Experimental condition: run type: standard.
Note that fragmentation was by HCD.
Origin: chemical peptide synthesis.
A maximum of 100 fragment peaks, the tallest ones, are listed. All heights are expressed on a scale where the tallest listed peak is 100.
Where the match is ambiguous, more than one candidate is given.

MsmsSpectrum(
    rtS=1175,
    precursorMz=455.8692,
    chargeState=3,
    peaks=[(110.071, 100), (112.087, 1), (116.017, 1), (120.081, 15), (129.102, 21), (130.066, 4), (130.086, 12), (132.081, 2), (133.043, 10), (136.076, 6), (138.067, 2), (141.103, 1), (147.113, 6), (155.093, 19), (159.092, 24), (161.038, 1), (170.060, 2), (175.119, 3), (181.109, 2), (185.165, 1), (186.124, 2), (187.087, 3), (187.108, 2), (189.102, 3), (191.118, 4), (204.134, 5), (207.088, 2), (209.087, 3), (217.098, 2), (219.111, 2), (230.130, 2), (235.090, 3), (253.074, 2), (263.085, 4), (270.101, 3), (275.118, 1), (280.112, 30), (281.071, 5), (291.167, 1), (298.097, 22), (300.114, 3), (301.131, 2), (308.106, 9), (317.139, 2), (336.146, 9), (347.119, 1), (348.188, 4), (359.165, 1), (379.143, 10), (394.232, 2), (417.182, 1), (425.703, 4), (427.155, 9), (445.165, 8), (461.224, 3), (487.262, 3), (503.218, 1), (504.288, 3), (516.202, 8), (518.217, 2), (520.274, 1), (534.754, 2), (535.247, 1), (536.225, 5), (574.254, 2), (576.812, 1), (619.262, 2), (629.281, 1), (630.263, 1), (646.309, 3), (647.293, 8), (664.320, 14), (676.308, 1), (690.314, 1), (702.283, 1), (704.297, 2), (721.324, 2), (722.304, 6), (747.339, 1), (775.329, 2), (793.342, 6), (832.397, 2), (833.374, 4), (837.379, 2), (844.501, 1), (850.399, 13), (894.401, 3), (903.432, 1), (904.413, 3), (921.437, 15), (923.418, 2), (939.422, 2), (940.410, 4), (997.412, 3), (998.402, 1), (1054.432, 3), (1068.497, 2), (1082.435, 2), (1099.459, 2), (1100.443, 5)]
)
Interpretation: HC[Carbamidomethyl]FAWC[Carbamidomethyl]RGSGK (confidence 99%)
PTMs: carbamidomethylation on C2 and carbamidomethylation on C6 | Monoisotopic mass: 1364.5866 Da | Error: -0.6 ppm | Bond coverage: 9 of 10 | Observed mass: 1364.586 Da
Interpreted peaks:
147.113  y1
204.134  y2
291.167  y3
348.188  y4
504.288  y5
664.320  y6
850.399  y7
425.703  y7++
921.437  y8
461.224  y8++
1068.497  y9
534.754  y9++
298.097  b2
445.165  b3
516.202  b4
702.283  b5
129.102  y1-H2O
130.086  y1-NH3
186.124  y2-H2O
187.108  y2-NH3
487.262  y5-NH3
646.309  y6-H2O
647.293  y6-NH3
832.397  y7-H2O
833.374  y7-NH3
903.432  y8-H2O
904.413  y8-NH3
427.155  b3-H2O
270.101  a2
191.118  internal-FA-CO
219.111  internal-FA
280.112  internal-C[Carbamidomethyl]F-CO
308.106  internal-C[Carbamidomethyl]F
317.139  internal-C[Carbamidomethyl]R
347.119  internal-WC[Carbamidomethyl]
379.143  internal-C[Carbamidomethyl]FA
503.218  internal-WC[Carbamidomethyl]R
574.254  internal-AWC[Carbamidomethyl]R
110.071  immonium H
112.087  immonium R-NH3
120.081  immonium F
133.043  immonium C(cam)
159.092  immonium W